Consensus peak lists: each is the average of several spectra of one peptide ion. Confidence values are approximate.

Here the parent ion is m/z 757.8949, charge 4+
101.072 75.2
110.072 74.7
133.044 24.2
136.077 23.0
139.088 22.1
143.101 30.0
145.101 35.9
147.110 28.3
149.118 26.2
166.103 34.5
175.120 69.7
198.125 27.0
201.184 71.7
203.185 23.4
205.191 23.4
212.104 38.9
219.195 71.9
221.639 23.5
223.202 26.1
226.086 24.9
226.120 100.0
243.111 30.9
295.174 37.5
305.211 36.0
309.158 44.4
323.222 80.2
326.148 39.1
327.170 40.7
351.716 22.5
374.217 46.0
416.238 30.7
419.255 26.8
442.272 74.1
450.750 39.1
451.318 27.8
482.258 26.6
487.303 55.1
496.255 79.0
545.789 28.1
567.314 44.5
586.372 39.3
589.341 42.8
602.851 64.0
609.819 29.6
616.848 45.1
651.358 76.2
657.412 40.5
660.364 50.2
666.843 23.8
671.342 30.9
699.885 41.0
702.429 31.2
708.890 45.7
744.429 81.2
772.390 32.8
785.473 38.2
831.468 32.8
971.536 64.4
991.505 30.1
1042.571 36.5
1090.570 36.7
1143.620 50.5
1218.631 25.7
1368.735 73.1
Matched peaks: [(175.120, "y1 +R"), (374.217, "y3 +AQ"), (487.303, "y4 +L"), (586.372, "y5 +V"), (657.412, "y6 +A"), (785.473, "y7 +Q"), (971.536, "y9 +GE"), (1042.571, "y10 +A"), (1143.620, "y11 +T"), (1368.735, "y13 +PQ"), (442.272, "b1 +(+304.21)-H"), (221.639, "b1^2"), (589.341, "b2 +F"), (295.174, "b2^2"), (702.429, "b3 +I"), (351.716, "b3^2"), (831.468, "b4 +E"), (416.238, "b4^2"), (991.505, "b5 +C(+57.02)"), (496.255, "b5^2"), (1090.570, "b6 +V"), (545.789, "b6^2"), (1218.631, "b7 +Q"), (609.819, "b7^2"), (666.843, "b8^2 +N"), (772.390, "b10-H2O^2"), (198.125, "int PQ-CO"), (226.120, "int PQ"), (243.111, "int QN"), (309.158, "int PQT-H2O"), (327.170, "int PQT"), (101.072, "immonium Q"), (110.072, "immonium H"), (133.044, "immonium C(cam)"), (305.211, "cleaved tag")]
Peptide matches:
  (+304.21)-HFIEC(+57.02)VQNQTVPQTAGEQAVLAQR: 99%
Mods: an iTRAQ 8-plex tag on the N-terminus and carbamidomethylation on C5
Monoisotopic mass: 3027.5503 Da
Explained intensity: 56%
Bond coverage: 18 of 23
Source protein: Putative oxidoreductase YceM (yceM, P75931)
Species: Escherichia coli
Order not shown by the fragments: Q9-V11, P12-Q13, G16-E17, A22-Q23

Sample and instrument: Sampled organism(s): Escherichia coli. Acquired with HCD fragmentation.